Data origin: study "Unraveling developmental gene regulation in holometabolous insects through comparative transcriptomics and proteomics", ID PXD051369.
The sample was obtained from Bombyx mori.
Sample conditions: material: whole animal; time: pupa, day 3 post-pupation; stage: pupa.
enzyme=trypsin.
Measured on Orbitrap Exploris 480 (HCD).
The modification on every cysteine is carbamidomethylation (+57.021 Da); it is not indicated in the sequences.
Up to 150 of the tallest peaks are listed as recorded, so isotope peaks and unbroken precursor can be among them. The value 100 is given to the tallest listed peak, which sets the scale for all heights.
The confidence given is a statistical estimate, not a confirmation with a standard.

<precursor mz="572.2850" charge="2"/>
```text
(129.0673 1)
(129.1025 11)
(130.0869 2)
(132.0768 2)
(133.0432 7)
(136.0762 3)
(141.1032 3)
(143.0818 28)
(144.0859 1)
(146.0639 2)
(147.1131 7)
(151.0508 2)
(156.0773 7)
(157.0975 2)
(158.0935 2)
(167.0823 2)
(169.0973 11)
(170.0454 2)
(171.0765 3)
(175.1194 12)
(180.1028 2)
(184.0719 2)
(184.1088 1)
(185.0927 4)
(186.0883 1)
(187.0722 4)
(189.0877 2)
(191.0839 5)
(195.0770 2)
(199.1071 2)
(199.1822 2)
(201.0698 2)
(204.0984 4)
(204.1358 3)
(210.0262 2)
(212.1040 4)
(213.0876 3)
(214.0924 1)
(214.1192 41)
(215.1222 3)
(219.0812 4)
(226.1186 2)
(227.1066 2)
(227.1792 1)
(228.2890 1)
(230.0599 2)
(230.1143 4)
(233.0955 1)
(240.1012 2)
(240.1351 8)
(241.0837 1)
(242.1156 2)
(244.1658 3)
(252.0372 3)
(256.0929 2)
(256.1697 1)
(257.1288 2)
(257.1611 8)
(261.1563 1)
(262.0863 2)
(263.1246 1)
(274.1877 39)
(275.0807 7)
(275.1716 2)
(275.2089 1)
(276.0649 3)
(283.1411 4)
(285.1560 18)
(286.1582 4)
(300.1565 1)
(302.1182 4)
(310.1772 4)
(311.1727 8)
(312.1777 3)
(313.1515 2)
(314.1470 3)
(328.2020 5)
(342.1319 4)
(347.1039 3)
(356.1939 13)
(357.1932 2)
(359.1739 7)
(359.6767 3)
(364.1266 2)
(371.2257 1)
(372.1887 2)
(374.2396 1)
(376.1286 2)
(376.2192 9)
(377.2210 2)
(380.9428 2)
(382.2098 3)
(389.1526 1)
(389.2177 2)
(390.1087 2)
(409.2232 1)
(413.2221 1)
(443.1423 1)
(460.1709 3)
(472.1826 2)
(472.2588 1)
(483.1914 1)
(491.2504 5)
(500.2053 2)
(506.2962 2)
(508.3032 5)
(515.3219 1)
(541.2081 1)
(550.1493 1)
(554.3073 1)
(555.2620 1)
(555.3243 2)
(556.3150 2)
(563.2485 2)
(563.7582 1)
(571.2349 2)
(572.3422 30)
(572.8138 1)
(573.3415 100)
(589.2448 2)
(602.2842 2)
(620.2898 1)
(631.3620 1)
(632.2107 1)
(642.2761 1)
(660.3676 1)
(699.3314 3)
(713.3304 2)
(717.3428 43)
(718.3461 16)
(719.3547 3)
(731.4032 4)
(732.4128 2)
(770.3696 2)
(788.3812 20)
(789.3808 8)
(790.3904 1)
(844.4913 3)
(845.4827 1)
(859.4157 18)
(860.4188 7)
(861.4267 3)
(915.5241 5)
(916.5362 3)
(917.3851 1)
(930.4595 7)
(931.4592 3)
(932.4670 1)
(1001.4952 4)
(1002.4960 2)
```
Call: AAAAAAPEDTGAK
How sure: very high
PTMs: none | Molecular formula: C47H78N14O19 | Mass error: -1.2 ppm | Explained intensity: 47% | Backbone bonds with an ion: 10 of 12 | Protein: peptidylprolyl isomerase (101736506, A0A8R2AJI8) | Order not fixed by the main ion series: G11-A12
Fragment ions: 147.1131 y1 | 275.1716 y3 | 376.2192 y4 | 491.2504 y5 | 620.2898 y6 | 717.3428 y7 | 359.1739 y7++ | 788.3812 y8 | 859.4157 y9 | 930.4595 y10 | 1001.4952 y11 | 143.0818 b2 | 214.1192 b3 | 285.1560 b4 | 356.1939 b5 | 129.1025 y1-H2O | 130.0869 y1-NH3 | 257.1611 y3-H2O | 602.2842 y6-H2O | 699.3314 y7-H2O | 770.3696 y8-H2O | 409.2232 b6-H2O | 129.0673 internal GA | 141.1032 internal AP-CO | 169.0973 internal AP | 212.1040 internal TGA-H2O | 230.1143 internal TGA | 240.1351 internal AAP | 311.1727 internal AAAP | 342.1319 internal PED | 571.2349 internal PEDTGA | 144.0859 b2 isotope | 215.1222 b3 isotope | 286.1582 b4 isotope | 312.1777 internal AAAP isotope | 359.6767 y7++ isotope | 377.2210 y4 isotope | 718.3461 y7 isotope | 719.3547 y7 2nd isotope | 789.3808 y8 isotope | 790.3904 y8 2nd isotope | 860.4188 y9 isotope | 861.4267 y9 2nd isotope | 931.4592 y10 isotope | 932.4670 y10 2nd isotope | 1002.4960 y11 isotope